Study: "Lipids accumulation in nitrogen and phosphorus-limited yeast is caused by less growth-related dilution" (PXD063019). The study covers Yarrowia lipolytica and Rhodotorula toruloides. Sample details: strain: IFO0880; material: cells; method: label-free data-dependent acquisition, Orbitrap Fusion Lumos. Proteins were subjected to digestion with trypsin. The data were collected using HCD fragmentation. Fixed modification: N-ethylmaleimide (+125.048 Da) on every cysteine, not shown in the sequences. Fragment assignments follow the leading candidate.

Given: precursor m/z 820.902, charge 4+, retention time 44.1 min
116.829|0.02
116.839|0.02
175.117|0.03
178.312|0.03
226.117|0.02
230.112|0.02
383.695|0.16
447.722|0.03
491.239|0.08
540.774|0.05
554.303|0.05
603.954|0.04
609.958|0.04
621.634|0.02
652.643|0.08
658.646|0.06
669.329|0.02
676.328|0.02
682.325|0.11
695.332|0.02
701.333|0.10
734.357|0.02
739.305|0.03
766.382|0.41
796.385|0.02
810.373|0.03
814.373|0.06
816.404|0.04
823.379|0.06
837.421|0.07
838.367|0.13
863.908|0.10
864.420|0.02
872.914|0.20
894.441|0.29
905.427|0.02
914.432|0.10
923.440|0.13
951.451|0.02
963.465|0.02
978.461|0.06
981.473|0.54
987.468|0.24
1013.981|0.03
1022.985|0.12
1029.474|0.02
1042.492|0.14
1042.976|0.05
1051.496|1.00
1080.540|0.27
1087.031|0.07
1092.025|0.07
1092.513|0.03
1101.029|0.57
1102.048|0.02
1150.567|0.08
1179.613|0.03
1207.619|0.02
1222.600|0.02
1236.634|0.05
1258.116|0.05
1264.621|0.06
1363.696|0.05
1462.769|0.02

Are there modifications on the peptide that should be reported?
No, nothing to report.

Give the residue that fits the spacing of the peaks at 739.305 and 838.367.
Gap: 99.062 | Match: valine (V) | Residue mass: 99.068

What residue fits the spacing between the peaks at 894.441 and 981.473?
Observed difference: 87.032. Matching residue: serine (S). Residue mass: 87.032.

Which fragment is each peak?
1051.50 is b21 2+, 1101.03 is b22 2+, 981.47 is y9, 766.38 is y6, 894.44 is y8, 1080.54 is y10, 987.47 is b19 2+, 872.91 is b17 2+, 383.70 is y6 2+, 1042.49 is b21-H2O 2+, 838.37 is b8, 923.44 is b18 2+, 1022.99 is b20 2+, 682.33 is b20 3+, 914.43 is b18-H2O 2+, 701.33 is b21 3+, 863.91 is b17-H2O 2+, 1150.57 is b23 2+, 491.24 is y9 2+, 1092.03 is b22-H2O 2+, 837.42 is y7, 658.65 is b19 3+, 978.46 is b19-H2O 2+, 814.37 is b16-H2O 2+, 823.38 is b16 2+, 554.30 is y4, 1258.12 is b26 2+, 540.77 is y10 2+, 1042.98 is b21-NH3 2+, 1236.63 is y12, 816.40 is precursor-H2O 4+, 1092.51 is b22-NH3 2+, 739.31 is b7, 447.72 is y8 2+, 1179.61 is y11, 175.12 is y1, 810.37 is a8, 1013.98 is b20-H2O 2+, 226.12 is internal-GAP, 1222.60 is b25 2+, 669.33 is y5, 963.47 is y9-H2O, 230.11 is internal-TQ, 734.36 is b22 3+, 796.39 is b24 3+

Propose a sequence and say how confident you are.
EAEGQSHVPAERPEGAVTQAGVVSGAPDELHR
Probability: 0.99
Lower-ranked matches: nothing close

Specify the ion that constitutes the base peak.
The annotation at m/z 1051.496 is b21 2+, which stands for the first 21 residues (EAEGQSHVPAERPEGAVTQAG), charge 2+.

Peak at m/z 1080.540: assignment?
You are looking at y10 at m/z 1080.540, which corresponds to the last 10 residues (VSGAPDELHR), charge 1+.

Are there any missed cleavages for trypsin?
It has none.